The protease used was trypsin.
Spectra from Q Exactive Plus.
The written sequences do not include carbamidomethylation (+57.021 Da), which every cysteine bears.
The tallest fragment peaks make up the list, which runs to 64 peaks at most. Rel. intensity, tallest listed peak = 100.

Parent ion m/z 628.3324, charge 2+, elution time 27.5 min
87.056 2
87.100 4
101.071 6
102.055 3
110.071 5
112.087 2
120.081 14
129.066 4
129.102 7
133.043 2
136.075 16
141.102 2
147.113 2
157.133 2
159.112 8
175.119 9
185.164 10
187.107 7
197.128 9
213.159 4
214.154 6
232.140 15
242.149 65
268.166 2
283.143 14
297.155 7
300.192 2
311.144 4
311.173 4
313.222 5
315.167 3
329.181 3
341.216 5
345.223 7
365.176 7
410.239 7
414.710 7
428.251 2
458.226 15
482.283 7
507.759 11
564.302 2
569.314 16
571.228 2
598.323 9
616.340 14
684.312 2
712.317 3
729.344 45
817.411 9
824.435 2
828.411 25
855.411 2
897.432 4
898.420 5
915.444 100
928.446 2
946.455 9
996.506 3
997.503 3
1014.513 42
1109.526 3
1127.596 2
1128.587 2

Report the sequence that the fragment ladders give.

The precursor appears at m/z 628.3324 with charge 2+; its neutral mass is 1254.650 Da.

y ladder (C-terminus first), start = water + proton (19.018):
y1 175.119: +156.101 = R
y2 232.140: +57.021 = G
y3 345.223: +113.083 = L/I
y4 482.283: +137.060 = H
y5 569.314: +87.031 = S
y6 729.344: +160.030 = C(+57.02)
y7 828.411: +99.067 = V
y8 915.444: +87.033 = S
y9 1014.513: +99.069 = V
y10 1127.596: +113.083 = L/I
Delta (MH+ - last y): 128.06 = a mass that would fit Q, or A + G

b ions, from the N-terminus, starting at a proton (1.007):
b ion 129.066: +128.059 = a mass that would fit Q, or A + G
b ion 242.149: +113.083 = L/I
b ion 341.216: +99.067 = V
b ion 428.251: +87.035 = S

The steps fix {128.059}LVSVCSHLGR, where a mass stands for residues that they leave open. Mass does not tell L from I, so L stands for either.

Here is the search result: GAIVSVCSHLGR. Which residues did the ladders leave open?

GA weighs 128.059, for the gap of 128.059.
Its calculated mass is 1254.650 Da, and the precursor gives 1254.650.

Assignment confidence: confident
Ion assignments:
101.071: a2
110.071: imm(H)
112.087: imm(R-NH3)
129.066: b2
133.043: imm(C(cam))
159.112: int VS-CO
175.119: y1
185.164: int IV-CO
187.107: int VS
213.159: int IV
214.154: a3
232.140: y2
242.149: b3
300.192: int IVS
313.222: a4
341.216: b4
345.223: y3
365.176: y6²⁺
410.239: b5-H2O
414.710: y7²⁺
428.251: b5
458.226: y8²⁺
482.283: y4
507.759: y9²⁺
564.302: y10²⁺
569.314: y5
712.317: y6-NH3
729.344: y6
828.411: y7
897.432: y8-H2O
898.420: y8-NH3
915.444: y8
996.506: y9-H2O
997.503: y9-H2O M+1
1014.513: y9
1127.596: y10